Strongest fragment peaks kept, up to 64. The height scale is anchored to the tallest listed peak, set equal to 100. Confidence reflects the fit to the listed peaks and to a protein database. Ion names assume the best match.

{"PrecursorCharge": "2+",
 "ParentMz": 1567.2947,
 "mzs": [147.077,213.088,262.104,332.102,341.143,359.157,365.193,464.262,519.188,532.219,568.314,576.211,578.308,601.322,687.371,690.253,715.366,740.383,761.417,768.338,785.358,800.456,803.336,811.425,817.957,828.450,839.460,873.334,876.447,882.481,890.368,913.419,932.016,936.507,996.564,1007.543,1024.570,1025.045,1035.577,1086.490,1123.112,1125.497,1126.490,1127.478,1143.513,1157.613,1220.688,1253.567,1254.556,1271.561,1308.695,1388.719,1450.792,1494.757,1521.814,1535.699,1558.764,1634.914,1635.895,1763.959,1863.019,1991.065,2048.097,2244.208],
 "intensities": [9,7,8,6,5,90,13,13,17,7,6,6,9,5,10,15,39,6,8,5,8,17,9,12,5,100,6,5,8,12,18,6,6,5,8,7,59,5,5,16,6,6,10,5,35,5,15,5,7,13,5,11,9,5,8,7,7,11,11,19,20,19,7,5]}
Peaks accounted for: y1 147.077, PD internal 213.088, y2 262.104, NGC[Carbamidomethyl] internal 332.102, y3-H2O 341.143, y3 359.157, b3 365.193, b4 464.262, y4 519.188, PVSLNG internal 568.314, y5 576.211, b5 578.308, a6 687.371, y6 690.253, b6 715.366, b14 2+ 761.417, a7 800.456, y7 803.336, b7-NH3 811.425, b15 2+ 817.957, b7 828.450, y8-NH3 873.334, b16 2+ 882.481, y8 890.368, b17 2+ 932.016, b9-NH3 1007.543, b9 1024.570, y10 1086.490, y11-H2O 1125.497, y11-NH3 1126.490, y11 1143.513, b22-NH3 2+ 1157.613, b11 1220.688, y12-H2O 1253.567, y12-NH3 1254.556, y12 1271.561, b13 1450.792, b14 1521.814, precursor-NH3 2+ 1558.764, b15 1634.914, b16 1763.959, b17 1863.019, b18 1991.065, b19 2048.097, b21 2244.208
Peptide: NIHVNHIPVPVTEALEVQGPVSLNGC[Carbamidomethyl]PDQ (very high, 99%)
Calculated mass: 3132.5662 Da | Precursor error: +2.7 ppm | Bonds covered: 22 of 28 | Protein's organism: Homo sapiens | Neutral mass: 3132.575 Da | Order not fixed by the main ion series: N1-H3, P8-V9, P10-V11, T12-E13, P20-V21

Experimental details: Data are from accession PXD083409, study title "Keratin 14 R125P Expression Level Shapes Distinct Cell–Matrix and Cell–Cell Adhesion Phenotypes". Sample source (organism): Homo sapiens. Conditions of this sample: material: integrin adhesion complexes from keratinocytes; time: 72 h culture; extract: DTBP-crosslinked integrin adhesion complex isolation, in-gel trypsin digestion. Protease used: trypsin. MS/MS acquired on Q Exactive HF.